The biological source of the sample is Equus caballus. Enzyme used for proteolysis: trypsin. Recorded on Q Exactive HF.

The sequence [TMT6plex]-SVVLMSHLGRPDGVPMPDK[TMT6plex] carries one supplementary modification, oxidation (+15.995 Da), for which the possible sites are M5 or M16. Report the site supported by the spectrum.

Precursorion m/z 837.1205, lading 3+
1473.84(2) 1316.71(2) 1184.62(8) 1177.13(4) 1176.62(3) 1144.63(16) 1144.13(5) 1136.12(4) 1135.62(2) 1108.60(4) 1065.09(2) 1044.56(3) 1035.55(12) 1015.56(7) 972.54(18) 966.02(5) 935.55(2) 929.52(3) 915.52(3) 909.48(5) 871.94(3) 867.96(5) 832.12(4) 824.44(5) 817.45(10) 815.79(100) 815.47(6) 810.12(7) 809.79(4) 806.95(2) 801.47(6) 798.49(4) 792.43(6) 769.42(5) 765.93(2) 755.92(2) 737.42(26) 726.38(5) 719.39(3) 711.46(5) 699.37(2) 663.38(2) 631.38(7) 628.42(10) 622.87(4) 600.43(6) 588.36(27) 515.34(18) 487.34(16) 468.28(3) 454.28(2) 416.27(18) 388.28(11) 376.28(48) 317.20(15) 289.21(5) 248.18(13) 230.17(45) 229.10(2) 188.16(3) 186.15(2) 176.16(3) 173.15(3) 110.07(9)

The fragment evidence, b12++ at 769.42, y7 at 972.54 and y9 at 1184.62, agrees with M5 but not with M16. Answer: M5 ([TMT6plex]-SVVLM[Oxidation]SHLGRPDGVPMPDK[TMT6plex]).

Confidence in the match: fairly high, 85%
Lower-ranked matches: [TMT6plex]-SVVLM[Oxidation]SHLGRPDVGPMPDK[TMT6plex] (very low, 15%)
Peak labels for the leading candidate: 110.07 [imm(H)], 230.17 [cleaved tag], 289.21 [a1], 317.20 [b1], 376.28 [y1], 388.28 [a2], 416.27 [b2], 487.34 [a3], 515.34 [b3], 588.36 [y3], 600.43 [a4], 628.42 [b4], 663.38 [b10++], 699.37 [y11++], 711.46 [b5-CH4SO], 719.39 [y4], 755.92 [y12++], 769.42 [b12++], 798.49 [b6-CH4SO], 815.79 [precursor-CH4SO+++], 824.44 [y13++], 867.96 [y14++], 915.52 [y6], 935.55 [b7-CH4SO], 972.54 [y7], 1184.62 [y9], 1473.84 [b12-CH4SO]